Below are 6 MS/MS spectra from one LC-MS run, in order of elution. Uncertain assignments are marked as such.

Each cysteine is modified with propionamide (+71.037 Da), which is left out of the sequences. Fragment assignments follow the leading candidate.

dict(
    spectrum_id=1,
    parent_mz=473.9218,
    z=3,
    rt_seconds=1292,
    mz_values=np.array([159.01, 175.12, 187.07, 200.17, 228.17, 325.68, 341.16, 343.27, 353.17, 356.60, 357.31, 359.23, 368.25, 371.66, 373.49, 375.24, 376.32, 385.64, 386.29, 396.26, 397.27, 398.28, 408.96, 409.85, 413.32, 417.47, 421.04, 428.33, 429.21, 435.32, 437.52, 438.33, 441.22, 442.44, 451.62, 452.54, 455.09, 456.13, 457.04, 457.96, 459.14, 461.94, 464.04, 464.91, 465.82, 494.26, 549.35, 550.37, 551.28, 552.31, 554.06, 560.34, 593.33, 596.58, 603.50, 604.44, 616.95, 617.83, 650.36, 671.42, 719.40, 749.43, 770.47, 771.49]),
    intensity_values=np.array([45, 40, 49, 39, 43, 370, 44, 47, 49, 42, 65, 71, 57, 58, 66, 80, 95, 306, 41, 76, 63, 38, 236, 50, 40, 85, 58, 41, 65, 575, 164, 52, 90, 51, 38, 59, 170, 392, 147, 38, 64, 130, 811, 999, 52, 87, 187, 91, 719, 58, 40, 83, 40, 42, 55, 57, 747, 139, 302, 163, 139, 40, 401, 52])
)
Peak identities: 200.17 = y2-18; 325.68 = y6^2+; 343.27 = b3; 375.24 = y7^2+; 385.64 = b8^2+; 435.32 = b9^2+; 464.04 = b10^2+; 494.26 = y4; 551.28 = y5; 552.31 = y5 M+1; 603.50 = y12^2+; 650.36 = y6; 671.42 = b7; 749.43 = y7; 770.47 = b8; 771.49 = b8 M+1
Peptide: TIKGEAAVVGEM[Oxidation]AK (prob. 99%)

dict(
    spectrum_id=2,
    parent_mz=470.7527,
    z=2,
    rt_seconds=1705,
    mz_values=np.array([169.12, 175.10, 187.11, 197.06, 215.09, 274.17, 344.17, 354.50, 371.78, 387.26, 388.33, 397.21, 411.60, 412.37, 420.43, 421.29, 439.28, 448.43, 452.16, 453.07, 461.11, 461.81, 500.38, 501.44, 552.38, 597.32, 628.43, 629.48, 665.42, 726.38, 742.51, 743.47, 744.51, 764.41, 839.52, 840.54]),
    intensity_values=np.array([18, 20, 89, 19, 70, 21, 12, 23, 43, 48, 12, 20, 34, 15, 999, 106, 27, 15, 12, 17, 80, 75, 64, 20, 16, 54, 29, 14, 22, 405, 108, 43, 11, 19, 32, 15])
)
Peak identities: 187.11 = a2; 215.09 = b2; 397.21 = y3; 420.43 = y7^2+; 461.81 = precursor-18^2+; 597.32 = y5; 726.38 = y6; 839.52 = y7; 840.54 = y7 M+1
Peptide: TLESISYK (prob. 60%); else none of these (prob. 40%)

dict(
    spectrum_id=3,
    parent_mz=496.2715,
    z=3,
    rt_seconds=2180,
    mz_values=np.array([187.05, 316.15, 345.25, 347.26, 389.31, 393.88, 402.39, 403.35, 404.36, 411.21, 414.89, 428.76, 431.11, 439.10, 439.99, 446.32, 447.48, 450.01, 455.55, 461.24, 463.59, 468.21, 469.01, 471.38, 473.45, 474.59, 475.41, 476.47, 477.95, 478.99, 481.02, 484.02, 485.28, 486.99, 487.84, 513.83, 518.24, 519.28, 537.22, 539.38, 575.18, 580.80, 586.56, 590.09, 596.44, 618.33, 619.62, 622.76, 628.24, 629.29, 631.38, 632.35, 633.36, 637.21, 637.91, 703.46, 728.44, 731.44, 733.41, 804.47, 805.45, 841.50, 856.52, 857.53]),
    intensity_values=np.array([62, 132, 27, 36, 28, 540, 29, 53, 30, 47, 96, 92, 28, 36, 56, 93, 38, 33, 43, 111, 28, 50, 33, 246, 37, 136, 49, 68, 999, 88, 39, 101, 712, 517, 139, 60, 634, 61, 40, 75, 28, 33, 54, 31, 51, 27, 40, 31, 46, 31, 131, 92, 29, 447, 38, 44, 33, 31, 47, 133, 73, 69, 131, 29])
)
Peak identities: no assignments
Peptide: no confident match

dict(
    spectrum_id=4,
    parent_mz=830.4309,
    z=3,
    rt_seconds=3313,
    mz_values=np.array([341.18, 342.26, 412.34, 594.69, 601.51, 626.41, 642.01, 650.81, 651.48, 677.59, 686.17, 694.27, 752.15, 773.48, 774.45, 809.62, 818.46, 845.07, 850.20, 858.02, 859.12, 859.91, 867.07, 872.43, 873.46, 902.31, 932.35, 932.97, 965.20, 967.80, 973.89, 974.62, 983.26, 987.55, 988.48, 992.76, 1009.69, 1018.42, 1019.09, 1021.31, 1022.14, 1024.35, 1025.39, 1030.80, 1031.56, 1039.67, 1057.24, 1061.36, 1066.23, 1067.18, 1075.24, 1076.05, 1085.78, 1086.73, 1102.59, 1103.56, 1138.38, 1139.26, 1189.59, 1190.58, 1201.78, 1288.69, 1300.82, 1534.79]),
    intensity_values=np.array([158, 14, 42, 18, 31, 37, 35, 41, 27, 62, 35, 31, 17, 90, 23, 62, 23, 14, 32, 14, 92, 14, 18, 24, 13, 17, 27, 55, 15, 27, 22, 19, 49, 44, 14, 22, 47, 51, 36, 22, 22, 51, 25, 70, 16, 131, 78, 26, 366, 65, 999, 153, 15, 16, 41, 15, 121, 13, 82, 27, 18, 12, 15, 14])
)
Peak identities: 341.18 = y3; 412.34 = y4; 601.51 = b11^2+; 626.41 = y6; 642.01 = b12-18^2+; 650.81 = b12^2+; 694.27 = b13^2+; 773.48 = y7; 774.45 = y7 M+1; 809.62 = b15^2+; 859.12 = b16^2+; 872.43 = y8; 873.46 = y8 M+1; 983.26 = b18^2+; 987.55 = y9; 988.48 = y9 M+1; 1039.67 = b19^2+; 1066.23 = b20-18^2+; 1075.24 = b20^2+; 1102.59 = y10; 1103.56 = y10 M+1; 1138.38 = y21^2+; 1189.59 = y11; 1190.58 = y11 M+1; 1288.69 = y12
Peptide: ITDISRPTTTDVSDDVFTIAPPK (prob. 99%)

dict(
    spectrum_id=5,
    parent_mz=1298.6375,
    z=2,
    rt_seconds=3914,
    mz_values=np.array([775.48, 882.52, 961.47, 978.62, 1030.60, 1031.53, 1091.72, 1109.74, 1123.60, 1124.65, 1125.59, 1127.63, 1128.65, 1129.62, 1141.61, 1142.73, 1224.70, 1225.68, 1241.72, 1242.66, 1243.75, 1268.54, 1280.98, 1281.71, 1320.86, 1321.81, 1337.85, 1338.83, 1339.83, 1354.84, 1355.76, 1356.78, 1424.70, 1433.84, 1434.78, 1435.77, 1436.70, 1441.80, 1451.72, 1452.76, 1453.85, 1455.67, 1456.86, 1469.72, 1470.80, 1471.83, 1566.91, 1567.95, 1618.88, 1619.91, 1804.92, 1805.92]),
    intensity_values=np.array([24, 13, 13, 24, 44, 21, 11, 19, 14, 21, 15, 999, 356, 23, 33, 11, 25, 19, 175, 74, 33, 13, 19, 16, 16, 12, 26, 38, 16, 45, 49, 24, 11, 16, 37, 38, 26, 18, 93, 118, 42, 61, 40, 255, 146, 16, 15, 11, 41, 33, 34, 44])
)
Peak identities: 775.48 = b7-17; 961.47 = b8-17; 978.62 = b8; 1030.60 = y10; 1031.53 = y10 M+1; 1123.60 = b9-18; 1124.65 = b9-17; 1125.59 = b9-17 M+1; 1127.63 = y11; 1128.65 = y11 M+1; 1141.61 = b9; 1142.73 = b9 M+1; 1241.72 = y12; 1242.66 = b10; 1243.75 = b10 M+1; 1338.83 = b11-17; 1339.83 = b11-17 M+1; 1354.84 = y13; 1355.76 = b11; 1356.78 = b11 M+1; 1451.72 = b12-18; 1452.76 = b12-17; 1453.85 = b12-17 M+1; 1455.67 = y14; 1456.86 = y14 M+1; 1469.72 = b12; 1470.80 = b12 M+1; 1618.88 = y15; 1619.91 = y15 M+1; 1804.92 = y16; 1805.92 = y16 M+1
Peptide: YNITNSVWYTLNPPPSSVTTDAR (prob. 90%)

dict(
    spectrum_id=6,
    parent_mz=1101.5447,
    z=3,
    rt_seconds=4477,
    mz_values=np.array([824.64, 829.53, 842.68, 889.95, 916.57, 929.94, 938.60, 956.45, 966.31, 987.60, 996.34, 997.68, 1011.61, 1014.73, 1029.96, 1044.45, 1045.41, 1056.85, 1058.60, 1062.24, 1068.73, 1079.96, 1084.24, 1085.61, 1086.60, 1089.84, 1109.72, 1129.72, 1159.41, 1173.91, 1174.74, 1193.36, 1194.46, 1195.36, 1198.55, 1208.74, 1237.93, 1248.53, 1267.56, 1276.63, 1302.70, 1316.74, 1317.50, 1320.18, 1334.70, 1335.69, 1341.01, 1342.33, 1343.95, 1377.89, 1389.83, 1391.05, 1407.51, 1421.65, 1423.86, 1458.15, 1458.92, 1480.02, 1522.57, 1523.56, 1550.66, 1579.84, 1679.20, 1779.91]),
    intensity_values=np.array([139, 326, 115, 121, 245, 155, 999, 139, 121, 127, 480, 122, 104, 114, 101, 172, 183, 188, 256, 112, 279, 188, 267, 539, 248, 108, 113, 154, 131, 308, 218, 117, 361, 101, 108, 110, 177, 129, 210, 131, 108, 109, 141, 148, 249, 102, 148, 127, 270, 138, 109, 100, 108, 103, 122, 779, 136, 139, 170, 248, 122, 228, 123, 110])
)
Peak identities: 824.64 = b16-18^2+; 829.53 = y7; 889.95 = b17^2+; 916.57 = y8; 938.60 = b9-18; 987.60 = y9; 1044.45 = y10; 1085.61 = b10; 1086.60 = b10 M+1; 1109.72 = y21^2+; 1173.91 = y22^2+; 1194.46 = b23^2+; 1237.93 = b24^2+; 1343.95 = y25^2+; 1458.15 = b28^2+; 1522.57 = b29^2+
Peptide: LGIDSMPEIEPPSISVISTYEGASPEDVEIK (prob. 90%)

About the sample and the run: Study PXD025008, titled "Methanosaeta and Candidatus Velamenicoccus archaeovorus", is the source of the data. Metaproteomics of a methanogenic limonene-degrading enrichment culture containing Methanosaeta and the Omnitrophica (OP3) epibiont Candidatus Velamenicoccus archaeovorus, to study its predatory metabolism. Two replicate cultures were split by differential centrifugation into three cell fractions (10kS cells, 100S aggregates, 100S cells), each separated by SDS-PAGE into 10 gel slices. Proteolytic enzyme: trypsin. Instrument: LTQ Orbitrap Velos (fragmentation by CID). Fragment tolerance: 0.5 m/z.